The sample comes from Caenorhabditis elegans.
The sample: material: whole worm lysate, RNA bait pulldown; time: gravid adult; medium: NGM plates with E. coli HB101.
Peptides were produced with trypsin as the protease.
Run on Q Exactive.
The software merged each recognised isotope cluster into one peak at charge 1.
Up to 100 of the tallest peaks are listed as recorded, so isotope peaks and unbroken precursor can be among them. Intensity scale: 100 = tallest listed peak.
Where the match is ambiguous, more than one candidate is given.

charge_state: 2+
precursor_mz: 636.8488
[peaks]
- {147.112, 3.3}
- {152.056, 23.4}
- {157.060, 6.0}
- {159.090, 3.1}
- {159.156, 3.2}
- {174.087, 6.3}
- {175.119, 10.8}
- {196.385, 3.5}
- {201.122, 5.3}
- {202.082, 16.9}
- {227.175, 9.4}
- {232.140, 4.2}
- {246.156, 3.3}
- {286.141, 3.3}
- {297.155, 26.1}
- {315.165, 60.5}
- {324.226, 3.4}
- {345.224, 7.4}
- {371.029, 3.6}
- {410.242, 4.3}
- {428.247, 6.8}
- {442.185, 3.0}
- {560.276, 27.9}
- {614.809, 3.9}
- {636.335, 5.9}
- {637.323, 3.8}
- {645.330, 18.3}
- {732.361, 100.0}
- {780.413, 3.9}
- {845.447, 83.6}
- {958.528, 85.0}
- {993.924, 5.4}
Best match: NSILLSGNEIGR
Reliability: 99%
Modifications: none
Molecular formula: C53H93N17O19
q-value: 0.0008
Protein: F-ATPase gamma subunit (CELE_Y69A2AR.18, Q95XJ0)
Precursor neutral mass: 1271.683 Da
Peptide ends: one end was not made by the enzyme
Residues whose order the peaks leave open: N1-S2, G7-E9
Fragment annotation:
a2: 174.09
y1: 175.12
int SI: 201.12
b2: 202.08
int IL: 227.18
y2: 232.14
b3-18: 297.16
b3: 315.17
y3: 345.22
b4-18: 410.24
b4: 428.25
y6: 645.33
y7: 732.36
y8: 845.45
y9: 958.53